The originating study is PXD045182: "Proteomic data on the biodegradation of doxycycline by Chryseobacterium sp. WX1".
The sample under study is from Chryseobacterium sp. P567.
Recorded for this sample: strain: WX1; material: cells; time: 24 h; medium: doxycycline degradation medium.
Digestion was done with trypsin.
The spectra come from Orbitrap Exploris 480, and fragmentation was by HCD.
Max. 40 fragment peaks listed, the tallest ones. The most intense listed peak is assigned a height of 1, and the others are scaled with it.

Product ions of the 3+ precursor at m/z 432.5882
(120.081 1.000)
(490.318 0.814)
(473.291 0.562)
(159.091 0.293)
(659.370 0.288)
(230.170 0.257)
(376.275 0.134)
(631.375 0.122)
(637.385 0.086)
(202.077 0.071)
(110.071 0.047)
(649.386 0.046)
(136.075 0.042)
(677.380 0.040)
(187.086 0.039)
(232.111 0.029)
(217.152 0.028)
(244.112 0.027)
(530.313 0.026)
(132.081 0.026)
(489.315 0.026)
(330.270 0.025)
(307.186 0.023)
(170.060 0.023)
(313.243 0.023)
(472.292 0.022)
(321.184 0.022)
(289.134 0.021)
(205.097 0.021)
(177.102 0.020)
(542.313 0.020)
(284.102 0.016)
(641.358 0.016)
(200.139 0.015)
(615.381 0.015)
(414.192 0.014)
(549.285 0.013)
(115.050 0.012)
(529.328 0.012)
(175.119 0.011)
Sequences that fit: {"K[+229.1629]DWFGGK[+229.1629]": 0.80}
Fragment annotation: 115.050: GG internal, 120.081: imm. F, 159.091: imm. W, 177.102: FG-CO internal, 205.097: FG internal, 217.152: y2²⁺, 230.170: tag ion, 321.184: b3-H2O²⁺, 330.270: a1, 376.275: y1, 473.291: b2, 490.318: y3, 631.375: a3, 637.385: y4, 641.358: b3-H2O, 659.370: b3